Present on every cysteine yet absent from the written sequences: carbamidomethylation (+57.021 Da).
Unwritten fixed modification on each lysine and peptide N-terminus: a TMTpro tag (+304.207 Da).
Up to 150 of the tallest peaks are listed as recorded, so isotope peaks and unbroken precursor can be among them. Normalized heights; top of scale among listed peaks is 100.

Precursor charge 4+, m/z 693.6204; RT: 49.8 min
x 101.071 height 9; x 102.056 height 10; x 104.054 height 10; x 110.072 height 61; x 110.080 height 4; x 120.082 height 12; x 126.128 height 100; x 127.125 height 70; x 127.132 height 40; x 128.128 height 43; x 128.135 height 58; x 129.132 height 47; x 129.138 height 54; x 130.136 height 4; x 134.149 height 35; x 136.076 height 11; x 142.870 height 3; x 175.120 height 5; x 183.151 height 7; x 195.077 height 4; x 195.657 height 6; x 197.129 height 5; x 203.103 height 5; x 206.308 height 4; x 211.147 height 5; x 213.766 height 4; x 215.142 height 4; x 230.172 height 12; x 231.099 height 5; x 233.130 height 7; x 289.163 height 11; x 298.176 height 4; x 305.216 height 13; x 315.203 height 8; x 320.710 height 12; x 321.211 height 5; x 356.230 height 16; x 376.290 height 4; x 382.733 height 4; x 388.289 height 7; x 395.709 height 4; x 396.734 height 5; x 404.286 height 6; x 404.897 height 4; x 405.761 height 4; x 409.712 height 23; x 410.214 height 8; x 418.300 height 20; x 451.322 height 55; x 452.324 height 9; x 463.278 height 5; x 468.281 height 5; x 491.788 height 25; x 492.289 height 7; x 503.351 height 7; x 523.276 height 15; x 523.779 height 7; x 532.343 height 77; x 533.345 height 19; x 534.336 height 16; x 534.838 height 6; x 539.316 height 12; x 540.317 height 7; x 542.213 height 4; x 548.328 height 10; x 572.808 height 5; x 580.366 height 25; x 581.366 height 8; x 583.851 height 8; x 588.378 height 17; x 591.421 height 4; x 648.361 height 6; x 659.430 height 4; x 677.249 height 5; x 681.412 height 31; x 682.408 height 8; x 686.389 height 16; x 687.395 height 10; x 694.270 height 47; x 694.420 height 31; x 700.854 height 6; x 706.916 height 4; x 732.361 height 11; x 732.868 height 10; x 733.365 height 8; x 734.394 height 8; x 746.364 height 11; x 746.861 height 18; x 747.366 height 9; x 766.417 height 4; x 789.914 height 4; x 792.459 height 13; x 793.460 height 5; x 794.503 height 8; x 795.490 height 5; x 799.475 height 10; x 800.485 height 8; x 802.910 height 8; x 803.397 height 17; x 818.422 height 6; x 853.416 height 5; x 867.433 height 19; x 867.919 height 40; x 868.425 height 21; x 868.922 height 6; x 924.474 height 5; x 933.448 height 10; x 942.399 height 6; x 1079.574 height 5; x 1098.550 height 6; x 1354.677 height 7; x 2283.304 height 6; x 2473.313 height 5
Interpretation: INPYMSSPCHIEMILTEK
Confidence in the match: 99%
Error: +6.2 ppm
Explained intensity: 56%
Observed mass: 2770.452 Da
Order not fixed by the main ion series: P3-Y4, M5-C9, M13-I14
Labelled peaks: 102.056: imm. E | 104.054: imm. M | 110.072: imm. H | 126.128: tag reporter | 127.125: tag reporter | 127.132: tag reporter | 128.128: tag reporter | 128.135: tag reporter | 129.132: tag reporter | 129.138: tag reporter | 130.136: tag reporter | 134.149: tag reporter | 136.076: imm. Y | 305.216: whole tag | 418.300: b1 | 451.322: y1 | 452.324: y1 M+1 | 532.343: b2 | 533.345: b2 M+1 | 580.366: y2 | 581.366: y2 M+1 | 681.412: y3 | 746.364: b10²⁺ | 746.861: b10²⁺ M+1 | 747.366: b10²⁺ M+2 | 792.459: b4 | 793.460: b4 M+1 | 794.503: y4 | 802.910: b11²⁺ | 867.433: b12²⁺ | 1079.574: b7-H2O | 1354.677: b9

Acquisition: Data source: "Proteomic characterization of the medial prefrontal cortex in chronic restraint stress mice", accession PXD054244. Source species: Mus musculus. Experimental condition: material: medial prefrontal cortex. Protein digestion was performed with trypsin. MS instrument: Orbitrap Fusion Lumos.